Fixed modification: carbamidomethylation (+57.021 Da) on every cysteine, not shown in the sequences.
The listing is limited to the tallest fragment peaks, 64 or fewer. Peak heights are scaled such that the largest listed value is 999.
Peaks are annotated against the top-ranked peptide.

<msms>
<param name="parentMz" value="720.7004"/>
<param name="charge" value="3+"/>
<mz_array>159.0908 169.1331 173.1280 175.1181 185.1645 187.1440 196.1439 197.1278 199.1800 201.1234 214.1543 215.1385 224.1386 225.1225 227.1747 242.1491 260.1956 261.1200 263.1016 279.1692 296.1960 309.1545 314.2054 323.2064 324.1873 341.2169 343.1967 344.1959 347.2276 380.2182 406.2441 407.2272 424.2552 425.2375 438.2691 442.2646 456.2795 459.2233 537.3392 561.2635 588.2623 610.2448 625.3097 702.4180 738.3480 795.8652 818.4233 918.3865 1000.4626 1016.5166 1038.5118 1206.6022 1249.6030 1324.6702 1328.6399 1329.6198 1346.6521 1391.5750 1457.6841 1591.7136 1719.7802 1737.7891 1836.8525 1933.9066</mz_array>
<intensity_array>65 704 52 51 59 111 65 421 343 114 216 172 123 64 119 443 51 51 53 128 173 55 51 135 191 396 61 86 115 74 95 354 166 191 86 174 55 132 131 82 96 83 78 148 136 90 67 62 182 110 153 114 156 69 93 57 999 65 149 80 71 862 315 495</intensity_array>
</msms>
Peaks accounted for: [(260.1956, "y2+"), (347.2276, "y3+"), (1038.5118, "y9+"), (1249.6030, "y11+"), (625.3097, "y11++"), (1346.6521, "y12+"), (738.3480, "y13++"), (795.8652, "y14++"), (1737.7891, "y15+"), (1836.8525, "y16+"), (1933.9066, "y17+"), (227.1747, "b2+"), (1328.6399, "y12-H2O+"), (1329.6198, "y12-NH3+"), (1457.6841, "y13-H2O+"), (1719.7802, "y15-H2O+"), (199.1800, "a2+"), (309.1545, "int(PPN)"), (344.1959, "int(PVF)"), (459.2233, "int(PVFD)"), (588.2623, "int(PVFDE)")]
Peptide call: ILPVFDEPPNPTNVEESLK with a sodium ion in place of a proton (+21.982 Da); the site is not settled 0.90
Protein match: Tropomodulin 3 (Tmod3, F7F0R0); Protein's organism: Rattus norvegicus

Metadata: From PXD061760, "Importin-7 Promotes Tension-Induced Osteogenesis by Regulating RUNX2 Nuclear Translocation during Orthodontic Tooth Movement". The sample comes from Rattus norvegicus. Experimental condition: material: bone marrow mesenchymal stem cells (lysate); pull-down: IgG control; extract: immunoprecipitate. Proteins were digested with trypsin. Mass spectrometer used: Q Exactive. Fragments with a clear isotope pattern were recalculated as singly charged ions.